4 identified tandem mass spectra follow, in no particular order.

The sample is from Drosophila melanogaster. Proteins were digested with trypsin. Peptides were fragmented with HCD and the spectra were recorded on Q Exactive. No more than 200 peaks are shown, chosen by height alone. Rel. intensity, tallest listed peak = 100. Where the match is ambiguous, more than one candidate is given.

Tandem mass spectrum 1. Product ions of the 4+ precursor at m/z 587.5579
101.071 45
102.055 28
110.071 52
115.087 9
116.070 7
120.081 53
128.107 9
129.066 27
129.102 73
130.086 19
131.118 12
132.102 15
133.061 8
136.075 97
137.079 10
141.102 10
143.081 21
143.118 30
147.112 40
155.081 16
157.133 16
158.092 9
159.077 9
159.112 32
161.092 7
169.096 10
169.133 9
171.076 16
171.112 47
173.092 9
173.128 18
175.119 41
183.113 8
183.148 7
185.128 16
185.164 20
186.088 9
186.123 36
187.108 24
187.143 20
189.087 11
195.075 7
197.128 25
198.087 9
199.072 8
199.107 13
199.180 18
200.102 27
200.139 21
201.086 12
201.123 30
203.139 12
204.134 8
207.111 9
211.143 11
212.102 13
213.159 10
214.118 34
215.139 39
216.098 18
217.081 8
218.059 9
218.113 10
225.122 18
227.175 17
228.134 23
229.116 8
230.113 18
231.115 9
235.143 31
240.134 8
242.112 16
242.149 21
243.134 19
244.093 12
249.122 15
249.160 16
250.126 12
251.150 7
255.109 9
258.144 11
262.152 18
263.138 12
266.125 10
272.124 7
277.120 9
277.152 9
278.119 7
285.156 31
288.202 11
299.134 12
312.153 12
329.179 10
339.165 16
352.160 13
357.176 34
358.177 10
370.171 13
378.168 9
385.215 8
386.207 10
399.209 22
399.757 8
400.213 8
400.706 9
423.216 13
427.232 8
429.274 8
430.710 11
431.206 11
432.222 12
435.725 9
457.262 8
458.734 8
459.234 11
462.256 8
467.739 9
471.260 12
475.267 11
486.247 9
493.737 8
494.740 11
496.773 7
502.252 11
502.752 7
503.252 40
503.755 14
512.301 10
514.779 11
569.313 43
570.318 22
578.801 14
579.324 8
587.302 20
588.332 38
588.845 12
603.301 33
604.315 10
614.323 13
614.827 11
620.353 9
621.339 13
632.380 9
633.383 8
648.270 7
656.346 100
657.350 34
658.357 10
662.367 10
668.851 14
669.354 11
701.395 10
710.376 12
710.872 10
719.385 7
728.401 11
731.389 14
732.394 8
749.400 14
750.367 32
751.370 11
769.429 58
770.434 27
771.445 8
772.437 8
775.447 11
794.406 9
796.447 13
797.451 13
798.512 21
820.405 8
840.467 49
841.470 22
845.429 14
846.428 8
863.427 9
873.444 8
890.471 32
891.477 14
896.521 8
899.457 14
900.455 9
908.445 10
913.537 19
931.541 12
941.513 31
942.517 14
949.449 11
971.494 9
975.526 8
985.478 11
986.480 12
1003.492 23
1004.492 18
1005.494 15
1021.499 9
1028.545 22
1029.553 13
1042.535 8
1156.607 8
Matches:
#1 ELIHQQNASVAGASTALSGLHSR - 99%
Monoisotopic mass: 2346.2040 Da
Backbone bonds with an ion: 17 of 22
Fragment annotation:
m/z 175.119: y1+
m/z 262.152: y2+
m/z 399.209: y3+
m/z 569.313: y5+
m/z 656.346: y6+
m/z 769.429: y7+
m/z 385.215: y7++
m/z 840.467: y8+
m/z 941.513: y9+
m/z 471.260: y9++
m/z 1028.545: y10+
m/z 514.779: y10++
m/z 1156.607: y12+
m/z 578.801: y12++
m/z 386.207: y12+++
m/z 614.323: y13++
m/z 243.134: b2+
m/z 621.339: b5+
m/z 749.400: b6+
m/z 863.427: b7+
m/z 432.222: b7++
m/z 467.739: b8++
m/z 1021.499: b9+
m/z 158.092: y1-NH3+
m/z 462.256: y9-H2O++
m/z 225.122: b2-H2O+
m/z 475.267: b4-H2O+
m/z 604.315: b5-NH3+
m/z 731.389: b6-H2O+
m/z 845.429: b7-H2O+
m/z 423.216: b7-H2O++
m/z 458.734: b8-H2O++
m/z 1003.492: b9-H2O+
m/z 502.252: b9-H2O++
m/z 102.055: a1+
m/z 215.139: a2+
m/z 198.087: int(GAS-H2O)
m/z 200.102: int(AGA)
m/z 216.098: int(GAS)
m/z 228.134: int(VAG)
m/z 240.134: int(ASV-H2O)
m/z 258.144: int(ASV)
m/z 329.179: int(ASVA)
m/z 101.071: imm(Q)
m/z 110.071: imm(H)
m/z 400.213: y3+ isotope
m/z 502.752: b9-H2O++ isotope
m/z 570.318: y5+ isotope
m/z 614.827: y13++ isotope
m/z 657.350: y6+ isotope
m/z 658.357: y6+ 2nd isotope
m/z 732.394: b6-H2O+ isotope
m/z 770.434: y7+ isotope
m/z 841.470: y8+ isotope
m/z 846.428: b7-H2O+ isotope
m/z 942.517: y9+ isotope
m/z 1004.492: b9-H2O+ isotope
m/z 1005.494: b9-H2O+ 2nd isotope
m/z 1029.553: y10+ isotope

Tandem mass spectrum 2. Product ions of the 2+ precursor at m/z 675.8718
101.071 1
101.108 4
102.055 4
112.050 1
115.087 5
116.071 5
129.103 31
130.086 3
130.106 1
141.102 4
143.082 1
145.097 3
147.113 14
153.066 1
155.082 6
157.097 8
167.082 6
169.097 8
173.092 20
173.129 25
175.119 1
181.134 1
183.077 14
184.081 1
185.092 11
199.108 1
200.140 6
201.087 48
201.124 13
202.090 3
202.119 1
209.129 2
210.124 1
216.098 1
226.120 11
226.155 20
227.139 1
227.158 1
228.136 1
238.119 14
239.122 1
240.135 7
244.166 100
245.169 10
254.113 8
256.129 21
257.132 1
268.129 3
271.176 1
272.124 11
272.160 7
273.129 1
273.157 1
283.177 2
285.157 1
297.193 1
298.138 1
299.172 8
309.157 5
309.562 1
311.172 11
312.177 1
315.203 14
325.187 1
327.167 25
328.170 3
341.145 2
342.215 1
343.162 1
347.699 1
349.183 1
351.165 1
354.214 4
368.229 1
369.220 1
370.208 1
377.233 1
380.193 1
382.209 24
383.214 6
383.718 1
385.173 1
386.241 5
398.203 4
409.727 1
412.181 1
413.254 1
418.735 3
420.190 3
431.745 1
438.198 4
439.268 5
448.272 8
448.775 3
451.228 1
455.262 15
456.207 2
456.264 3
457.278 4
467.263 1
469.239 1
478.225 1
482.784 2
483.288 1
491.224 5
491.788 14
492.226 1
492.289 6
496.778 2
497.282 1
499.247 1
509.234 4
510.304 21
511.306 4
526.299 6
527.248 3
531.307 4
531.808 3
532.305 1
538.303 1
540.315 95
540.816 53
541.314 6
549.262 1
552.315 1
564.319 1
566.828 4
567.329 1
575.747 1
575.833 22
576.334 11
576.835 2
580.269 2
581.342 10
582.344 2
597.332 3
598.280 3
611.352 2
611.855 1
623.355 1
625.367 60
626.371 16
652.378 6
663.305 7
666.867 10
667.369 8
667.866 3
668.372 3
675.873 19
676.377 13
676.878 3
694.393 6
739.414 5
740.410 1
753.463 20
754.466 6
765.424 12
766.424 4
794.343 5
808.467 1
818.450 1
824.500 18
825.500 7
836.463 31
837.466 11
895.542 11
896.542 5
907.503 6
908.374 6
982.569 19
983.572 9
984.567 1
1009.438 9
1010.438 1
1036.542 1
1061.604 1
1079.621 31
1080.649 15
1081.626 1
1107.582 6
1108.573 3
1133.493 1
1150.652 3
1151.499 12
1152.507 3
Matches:
#1 EAAPSAAKPAAAAPK - 99%
Monoisotopic mass: 1349.7303 Da
Backbone bonds with an ion: 13 of 14
Fragment annotation:
m/z 147.113: y1+
m/z 244.166: y2+
m/z 315.203: y3+
m/z 386.241: y4+
m/z 457.278: y5+
m/z 625.367: y7+
m/z 753.463: y8+
m/z 377.233: y8++
m/z 824.500: y9+
m/z 895.542: y10+
m/z 448.272: y10++
m/z 982.569: y11+
m/z 491.788: y11++
m/z 1079.621: y12+
m/z 540.315: y12++
m/z 1150.652: y13+
m/z 575.833: y13++
m/z 611.352: y14++
m/z 201.087: b2+
m/z 272.124: b3+
m/z 456.207: b5+
m/z 527.248: b6+
m/z 598.280: b7+
m/z 1036.542: b12+
m/z 1107.582: b13+
m/z 129.103: y1-H2O+
m/z 130.086: y1-NH3+
m/z 226.155: y2-H2O+
m/z 227.139: y2-NH3+
m/z 297.193: y3-H2O+
m/z 368.229: y4-H2O+
m/z 482.784: y11-H2O++
m/z 1061.604: y12-H2O+
m/z 531.307: y12-H2O++
m/z 566.828: y13-H2O++
m/z 183.077: b2-H2O+
m/z 254.113: b3-H2O+
m/z 351.165: b4-H2O+
m/z 438.198: b5-H2O+
m/z 509.234: b6-H2O+
m/z 580.269: b7-H2O+
m/z 102.055: a1+
m/z 173.092: a2+
m/z 666.867: precursor-H2O++
m/z 675.873: precursor++
m/z 115.087: int(AA-CO)
m/z 141.102: int(AP-CO)
m/z 143.082: int(AA)
m/z 157.097: int(PS-CO)
m/z 167.082: int(PS-H2O)
m/z 169.097: int(AP)
m/z 185.092: int(PS)
m/z 200.140: int(AK)
m/z 238.119: int(APS-H2O)
m/z 240.135: int(AAP)
m/z 256.129: int(APS)
m/z 271.176: int(AAK)
m/z 285.157: int(AAAA)
m/z 311.172: int(PAAA)
m/z 327.167: int(AAPS)
m/z 382.209: int(PAAAA)
m/z 455.262: int(PSAAK)
m/z 552.315: int(PSAAKP)
m/z 101.108: imm(K)
m/z 130.106: y1-H2O+ isotope
m/z 184.081: b2-H2O+ isotope
m/z 202.090: b2+ isotope
m/z 227.158: y2-H2O+ isotope
m/z 239.122: int(APS-H2O) isotope
m/z 245.169: y2+ isotope
m/z 257.132: int(APS) isotope
m/z 273.129: b3+ isotope
m/z 312.177: int(PAAA) isotope
m/z 328.170: int(AAPS) isotope
m/z 383.214: int(PAAAA) isotope
m/z 448.775: y10++ isotope
m/z 456.264: int(PSAAK) isotope
m/z 483.288: y11-H2O++ isotope
m/z 492.289: y11++ isotope
m/z 531.808: y12-H2O++ isotope
m/z 532.305: y12-H2O++ 2nd isotope
m/z 540.816: y12++ isotope
m/z 541.314: y12++ 2nd isotope
m/z 567.329: y13-H2O++ isotope
m/z 576.334: y13++ isotope
m/z 576.835: y13++ 2nd isotope
m/z 611.855: y14++ isotope
m/z 626.371: y7+ isotope
m/z 667.369: precursor-H2O++ isotope
m/z 667.866: precursor-H2O++ 2nd isotope
m/z 668.372: precursor-H2O++ 3rd isotope
m/z 676.377: precursor++ isotope
m/z 676.878: precursor++ 2nd isotope
m/z 754.466: y8+ isotope
m/z 825.500: y9+ isotope
m/z 896.542: y10+ isotope
m/z 983.572: y11+ isotope
m/z 984.567: y11+ 2nd isotope

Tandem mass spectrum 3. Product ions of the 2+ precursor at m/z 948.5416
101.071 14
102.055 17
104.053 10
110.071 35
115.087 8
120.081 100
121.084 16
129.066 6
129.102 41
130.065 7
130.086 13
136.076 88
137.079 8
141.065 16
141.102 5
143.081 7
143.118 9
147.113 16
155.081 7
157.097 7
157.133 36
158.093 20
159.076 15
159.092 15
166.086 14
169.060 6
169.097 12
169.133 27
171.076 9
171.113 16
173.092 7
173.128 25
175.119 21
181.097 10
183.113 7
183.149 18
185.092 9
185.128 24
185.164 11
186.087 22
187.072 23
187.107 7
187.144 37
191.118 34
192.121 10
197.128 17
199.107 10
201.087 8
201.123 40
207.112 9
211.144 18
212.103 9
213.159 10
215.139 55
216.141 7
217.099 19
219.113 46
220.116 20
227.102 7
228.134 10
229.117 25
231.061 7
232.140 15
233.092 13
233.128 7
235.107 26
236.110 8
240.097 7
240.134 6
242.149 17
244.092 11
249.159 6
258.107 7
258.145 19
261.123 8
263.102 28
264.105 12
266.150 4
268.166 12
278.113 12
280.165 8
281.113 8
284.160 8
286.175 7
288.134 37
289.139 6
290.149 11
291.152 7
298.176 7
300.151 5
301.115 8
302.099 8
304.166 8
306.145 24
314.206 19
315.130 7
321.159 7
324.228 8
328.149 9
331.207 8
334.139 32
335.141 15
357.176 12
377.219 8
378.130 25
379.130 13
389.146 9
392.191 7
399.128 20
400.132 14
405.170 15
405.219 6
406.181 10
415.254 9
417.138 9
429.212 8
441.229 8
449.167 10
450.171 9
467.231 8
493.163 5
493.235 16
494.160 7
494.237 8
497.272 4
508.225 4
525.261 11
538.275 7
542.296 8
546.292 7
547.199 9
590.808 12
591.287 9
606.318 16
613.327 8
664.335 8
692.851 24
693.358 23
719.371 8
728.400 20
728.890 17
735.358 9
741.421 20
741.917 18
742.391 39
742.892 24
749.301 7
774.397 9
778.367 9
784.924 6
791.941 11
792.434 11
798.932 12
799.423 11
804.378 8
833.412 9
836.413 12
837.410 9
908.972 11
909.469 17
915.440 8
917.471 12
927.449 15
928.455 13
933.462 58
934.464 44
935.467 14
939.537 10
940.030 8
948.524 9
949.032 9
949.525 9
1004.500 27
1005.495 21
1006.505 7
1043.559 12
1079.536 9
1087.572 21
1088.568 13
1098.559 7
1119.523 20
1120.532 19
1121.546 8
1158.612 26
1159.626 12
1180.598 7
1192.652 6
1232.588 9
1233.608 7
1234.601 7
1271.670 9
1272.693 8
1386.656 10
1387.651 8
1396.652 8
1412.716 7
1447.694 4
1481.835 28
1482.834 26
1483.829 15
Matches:
#1 TLVTPLLAGLLEENREK - 99%
Monoisotopic mass: 1895.0728 Da
Backbone bonds with an ion: 9 of 16
Fragment annotation:
m/z 147.113: y1+
m/z 546.292: y4+
m/z 804.378: y6+
m/z 917.471: y7+
m/z 1087.572: y9+
m/z 1158.612: y10+
m/z 1481.835: y13+
m/z 741.421: y13++
m/z 791.941: y14++
m/z 215.139: b2+
m/z 314.206: b3+
m/z 415.254: b4+
m/z 129.102: y1-H2O+
m/z 130.086: y1-NH3+
m/z 258.145: y2-H2O+
m/z 197.128: b2-H2O+
m/z 187.144: a2+
m/z 939.537: precursor-H2O++
m/z 102.055: imm(E)
m/z 216.141: b2+ isotope
m/z 741.917: y13++ isotope
m/z 1088.568: y9+ isotope
m/z 1482.834: y13+ isotope
m/z 1483.829: y13+ 2nd isotope

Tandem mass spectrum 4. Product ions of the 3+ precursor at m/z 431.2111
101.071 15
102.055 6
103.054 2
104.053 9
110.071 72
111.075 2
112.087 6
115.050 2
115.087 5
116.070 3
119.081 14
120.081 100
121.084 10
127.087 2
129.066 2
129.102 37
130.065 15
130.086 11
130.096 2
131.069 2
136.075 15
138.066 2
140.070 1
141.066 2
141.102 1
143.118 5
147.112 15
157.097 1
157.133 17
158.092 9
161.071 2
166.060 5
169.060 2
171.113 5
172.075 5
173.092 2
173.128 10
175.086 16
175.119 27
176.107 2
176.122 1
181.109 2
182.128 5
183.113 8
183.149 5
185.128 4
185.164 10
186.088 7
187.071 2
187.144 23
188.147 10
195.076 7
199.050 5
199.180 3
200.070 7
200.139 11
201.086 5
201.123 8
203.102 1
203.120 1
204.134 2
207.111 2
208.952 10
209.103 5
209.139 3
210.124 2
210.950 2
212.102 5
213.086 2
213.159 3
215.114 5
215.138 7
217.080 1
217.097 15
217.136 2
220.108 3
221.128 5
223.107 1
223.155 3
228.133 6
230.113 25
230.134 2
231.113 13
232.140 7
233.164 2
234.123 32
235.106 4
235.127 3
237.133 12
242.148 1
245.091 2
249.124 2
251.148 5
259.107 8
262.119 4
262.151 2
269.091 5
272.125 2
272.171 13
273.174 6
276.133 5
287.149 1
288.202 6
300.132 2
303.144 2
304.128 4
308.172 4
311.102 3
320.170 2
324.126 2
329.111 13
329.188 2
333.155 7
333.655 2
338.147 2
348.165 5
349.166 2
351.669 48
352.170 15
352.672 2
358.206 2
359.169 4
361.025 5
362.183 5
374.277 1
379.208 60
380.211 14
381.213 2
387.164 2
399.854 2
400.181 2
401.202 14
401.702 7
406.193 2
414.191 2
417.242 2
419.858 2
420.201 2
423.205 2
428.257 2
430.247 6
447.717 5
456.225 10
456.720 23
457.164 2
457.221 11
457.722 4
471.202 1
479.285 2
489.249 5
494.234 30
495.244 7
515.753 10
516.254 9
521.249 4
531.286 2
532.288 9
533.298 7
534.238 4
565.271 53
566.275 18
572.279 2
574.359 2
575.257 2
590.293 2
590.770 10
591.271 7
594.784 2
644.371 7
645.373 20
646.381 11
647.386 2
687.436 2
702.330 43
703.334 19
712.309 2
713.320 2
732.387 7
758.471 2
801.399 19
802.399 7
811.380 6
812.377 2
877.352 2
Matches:
#1 NFTQVHADFGR - 99%
Monoisotopic mass: 1290.6105 Da
Backbone bonds with an ion: 8 of 10
Fragment annotation:
m/z 175.119: y1+
m/z 232.140: y2+
m/z 379.208: y3+
m/z 494.234: y4+
m/z 565.271: y5+
m/z 702.330: y6+
m/z 351.669: y6++
m/z 801.399: y7+
m/z 401.202: y7++
m/z 515.753: y9++
m/z 262.119: b2+
m/z 590.293: b5+
m/z 158.092: y1-NH3+
m/z 215.114: y2-NH3+
m/z 362.183: y3-NH3+
m/z 456.225: y8-H2O++
m/z 456.720: y8-NH3++
m/z 245.091: b2-NH3+
m/z 572.279: b5-H2O+
m/z 234.123: a2+
m/z 181.109: int(HA-CO)
m/z 187.071: int(AD)
m/z 200.139: int(QV-CO)
m/z 209.103: int(HA)
m/z 209.139: int(VH-CO)
m/z 212.102: int(TQ-H2O)
m/z 221.128: int(FT-CO)
m/z 228.133: int(QV)
m/z 230.113: int(TQ)
m/z 231.113: int(FT-H2O)
m/z 237.133: int(VH)
m/z 249.124: int(FT)
m/z 308.172: int(VHA)
m/z 101.071: imm(Q)
m/z 110.071: imm(H)
m/z 112.087: imm(R-NH3)
m/z 120.081: imm(F)
m/z 111.075: imm(H) isotope
m/z 121.084: imm(F) isotope
m/z 176.122: y1+ isotope
m/z 235.127: a2+ isotope
m/z 352.170: y6++ isotope
m/z 352.672: y6++ 2nd isotope
m/z 380.211: y3+ isotope
m/z 381.213: y3+ 2nd isotope
m/z 401.702: y7++ isotope
m/z 457.221: y8-NH3++ isotope
m/z 457.722: y8-NH3++ 2nd isotope
m/z 516.254: y9++ isotope
m/z 566.275: y5+ isotope
m/z 703.334: y6+ isotope
m/z 802.399: y7+ isotope